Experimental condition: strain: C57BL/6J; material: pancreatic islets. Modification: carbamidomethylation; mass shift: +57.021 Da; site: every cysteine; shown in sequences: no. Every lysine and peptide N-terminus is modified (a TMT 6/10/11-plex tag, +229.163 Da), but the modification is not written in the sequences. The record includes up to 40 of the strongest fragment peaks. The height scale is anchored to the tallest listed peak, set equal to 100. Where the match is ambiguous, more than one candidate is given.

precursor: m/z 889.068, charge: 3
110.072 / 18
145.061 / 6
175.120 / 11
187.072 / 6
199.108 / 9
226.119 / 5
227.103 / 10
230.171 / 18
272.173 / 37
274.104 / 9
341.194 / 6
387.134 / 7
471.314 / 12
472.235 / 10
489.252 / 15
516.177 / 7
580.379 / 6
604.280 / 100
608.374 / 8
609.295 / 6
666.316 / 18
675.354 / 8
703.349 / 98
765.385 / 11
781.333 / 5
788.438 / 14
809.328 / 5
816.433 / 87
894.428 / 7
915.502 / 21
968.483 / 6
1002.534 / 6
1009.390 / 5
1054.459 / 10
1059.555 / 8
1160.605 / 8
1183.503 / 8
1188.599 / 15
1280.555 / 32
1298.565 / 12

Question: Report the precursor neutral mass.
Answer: 2664.182 Da, the result of (m/z minus 1.00728) times 3.

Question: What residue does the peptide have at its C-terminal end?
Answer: That is arginine (R).

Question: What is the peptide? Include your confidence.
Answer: GSDDVLVSGEVPECEVGHMS(ph)PR
Chance of being right: 99%

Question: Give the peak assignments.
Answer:
imm H 110.072
internal-SG 145.061
y1 175.120
internal-GE 187.072
internal-PE-CO 199.108
internal-PE 227.103
cleaved tag 230.171
y2 272.173
internal-SGE 274.104
y3-H3PO4 341.194
internal-PEC 387.134
y4-H3PO4 472.235
b3 489.252
internal-PECE 516.177
b4 604.280
y5-H3PO4 609.295
y6-H3PO4 666.316
a5 675.354
b5 703.349
y7-H3PO4 765.385
a6 788.438
b6 816.433
y8-H3PO4 894.428
b7 915.502
b8 1002.534
y9-H3PO4 1054.459
b9 1059.555
a10 1160.605
y10-H3PO4 1183.503
b10 1188.599
y11-H3PO4 1280.555

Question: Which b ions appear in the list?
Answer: b3, b4, b5, b6, b7, b8, b9 and b10.

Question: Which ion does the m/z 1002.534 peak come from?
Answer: m/z 1002.534 is b8: the first 8 residues (GSDDVLVS), charge 1+.

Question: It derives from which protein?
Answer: Biorientation of chromosomes in cell division protein 1-like 1 (Bod1l, E9Q6J5), residues 1982 to 2003.